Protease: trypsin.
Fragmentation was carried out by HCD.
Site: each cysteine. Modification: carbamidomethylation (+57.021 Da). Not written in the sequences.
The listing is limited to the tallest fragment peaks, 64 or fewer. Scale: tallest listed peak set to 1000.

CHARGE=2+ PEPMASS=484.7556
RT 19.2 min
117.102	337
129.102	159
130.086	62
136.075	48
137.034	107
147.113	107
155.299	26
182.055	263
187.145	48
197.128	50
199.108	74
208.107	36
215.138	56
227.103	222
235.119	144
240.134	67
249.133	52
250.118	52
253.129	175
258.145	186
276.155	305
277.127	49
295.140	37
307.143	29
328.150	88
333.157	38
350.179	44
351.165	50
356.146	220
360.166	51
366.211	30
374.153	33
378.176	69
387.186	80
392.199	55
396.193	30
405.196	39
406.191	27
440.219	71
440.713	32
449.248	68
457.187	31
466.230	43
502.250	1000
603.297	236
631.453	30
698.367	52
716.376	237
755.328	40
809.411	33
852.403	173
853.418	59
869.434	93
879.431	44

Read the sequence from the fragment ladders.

Since the precursor at m/z 484.7556 has charge 2+, its neutral mass is 967.497 Da.

Reading from the C-terminal end, the y series starts at water plus a proton (19.018):
y1 147.113: +128.095 = K
y2 276.155: +129.042 = E
y3 405.196: +129.041 = E
y4 502.250: +97.054 = P
y5 603.297: +101.047 = T
y6 716.376: +113.079 = L/I
y7 869.434: +153.058 = H(+15.99)
Difference between MH+ and the last y ion: 99.07 = V

Stepping through the b ions from the N-terminus, beginning from a proton (1.007):
b(n) 253.129: +252.122 = a gap that this step does not resolve
b(n) 366.211: +113.082 = L/I

The match is the peptide VH[+15.9949]LTPEEK. Its calculated mass is 967.497 Da. Telling L from I takes more than these masses.

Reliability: 90%
Assigned peaks:
| m/z | ion |
|---|---|
| 129.10 | y1-H2O |
| 130.09 | y1-NH3 |
| 147.11 | y1 |
| 187.15 | internal LT-CO |
| 197.13 | internal LT-H2O |
| 199.11 | internal TP |
| 215.14 | internal LT |
| 227.10 | internal PE |
| 235.12 | b2-H2O |
| 253.13 | b2 |
| 258.15 | y2-H2O |
| 276.16 | y2 |
| 328.15 | internal TPE |
| 350.18 | y6-NH3++ |
| 356.15 | internal PEE |
| 366.21 | b3 |
| 387.19 | y3-H2O |
| 405.20 | y3 |
| 449.25 | b4-H2O |
| 502.25 | y4 |
| 603.30 | y5 |
| 698.37 | y6-H2O |
| 716.38 | y6 |
| 852.40 | y7-NH3 |
| 869.43 | y7 |